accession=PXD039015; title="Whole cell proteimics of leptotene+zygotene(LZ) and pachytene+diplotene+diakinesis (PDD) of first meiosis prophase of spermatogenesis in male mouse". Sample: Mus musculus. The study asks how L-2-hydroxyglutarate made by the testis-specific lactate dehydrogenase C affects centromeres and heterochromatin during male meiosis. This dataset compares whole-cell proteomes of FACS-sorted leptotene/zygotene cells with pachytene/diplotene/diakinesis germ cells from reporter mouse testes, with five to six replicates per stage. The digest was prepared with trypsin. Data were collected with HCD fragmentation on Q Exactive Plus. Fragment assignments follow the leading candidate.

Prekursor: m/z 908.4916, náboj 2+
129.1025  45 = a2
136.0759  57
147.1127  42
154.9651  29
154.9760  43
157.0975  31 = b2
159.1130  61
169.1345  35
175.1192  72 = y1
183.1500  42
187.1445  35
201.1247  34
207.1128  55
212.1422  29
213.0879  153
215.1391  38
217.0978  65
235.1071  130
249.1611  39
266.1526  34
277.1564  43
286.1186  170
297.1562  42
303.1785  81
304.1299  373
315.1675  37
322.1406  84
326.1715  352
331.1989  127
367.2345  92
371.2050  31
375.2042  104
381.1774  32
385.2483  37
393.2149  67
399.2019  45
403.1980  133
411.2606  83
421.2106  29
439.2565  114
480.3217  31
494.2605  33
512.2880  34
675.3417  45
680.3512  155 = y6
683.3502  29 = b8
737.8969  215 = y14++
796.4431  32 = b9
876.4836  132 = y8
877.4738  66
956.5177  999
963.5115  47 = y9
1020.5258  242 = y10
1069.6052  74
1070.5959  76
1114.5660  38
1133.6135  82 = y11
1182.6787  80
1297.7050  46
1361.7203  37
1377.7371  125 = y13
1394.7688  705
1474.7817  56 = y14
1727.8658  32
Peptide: VGGAGPPFLGSPVPFGGFR
ID confidence: strong
Modified residues: none
Formula: C87H126N22O21
Monoisotopic mass: 1814.9468 Da
Error: +12.0 ppm
Intensity explained: 19%
Cleavages seen: 9 of 18
From protein: Pygopus 2 (Pygo2, Q80V76)
Residues: 87-105
Another precursor seems to contribute: FSSVPDLIPALTAAEQR (2+, m/z 907.99): b2 235.1071, y2 303.1785, b3 322.1406, b4 421.2106, y6 675.3417, y9 956.5177, y10 1069.6052, y11 1182.6787, y12 1297.7050, y13 1394.7688